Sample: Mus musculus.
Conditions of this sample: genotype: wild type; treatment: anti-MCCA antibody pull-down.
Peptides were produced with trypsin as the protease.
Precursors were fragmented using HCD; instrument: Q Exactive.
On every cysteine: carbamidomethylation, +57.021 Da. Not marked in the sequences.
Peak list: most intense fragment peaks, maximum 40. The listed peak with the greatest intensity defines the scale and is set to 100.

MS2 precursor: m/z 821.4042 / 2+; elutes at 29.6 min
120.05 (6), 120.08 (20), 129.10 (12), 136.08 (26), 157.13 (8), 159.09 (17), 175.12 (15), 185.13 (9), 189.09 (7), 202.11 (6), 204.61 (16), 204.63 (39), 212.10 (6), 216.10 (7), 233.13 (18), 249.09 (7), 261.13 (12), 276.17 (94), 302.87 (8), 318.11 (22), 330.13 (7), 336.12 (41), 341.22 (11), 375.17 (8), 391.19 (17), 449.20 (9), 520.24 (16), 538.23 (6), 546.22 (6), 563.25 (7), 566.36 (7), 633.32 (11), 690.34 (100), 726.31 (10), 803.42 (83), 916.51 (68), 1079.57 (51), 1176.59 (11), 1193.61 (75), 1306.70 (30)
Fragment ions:
136.08  Y immonium
175.12  y1
189.09  b2
233.13  internal M[+15.9949]I-CO
249.09  internal TM[+15.9949]
261.13  internal M[+15.9949]I
276.17  y2
318.11  b3-H2O
336.12  b3
375.17  internal M[+15.9949]IN
391.19  y3
449.20  b4
520.24  y4
538.23  internal M[+15.9949]INY
546.22  b5-NH3
563.25  b5
633.32  y5
690.34  y6
726.31  b6
803.42  y7
916.51  y8
1079.57  y9
1176.59  y10-NH3
1193.61  y10
1306.70  y11
Top candidate: STM[+15.9949]INYLLGLEDTR
Match probability: 90%
Modifications: oxidation on M3 | Monoisotopic mass: 1640.8080 Da | Share of listed intensity explained: 81% | Backbone bonds with an ion: 12 of 13 | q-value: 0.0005 | Protein: Sarcalumenin (Srl, Q7TQ48) | Protein's organism: Mus musculus | Observed mass: 1640.794 Da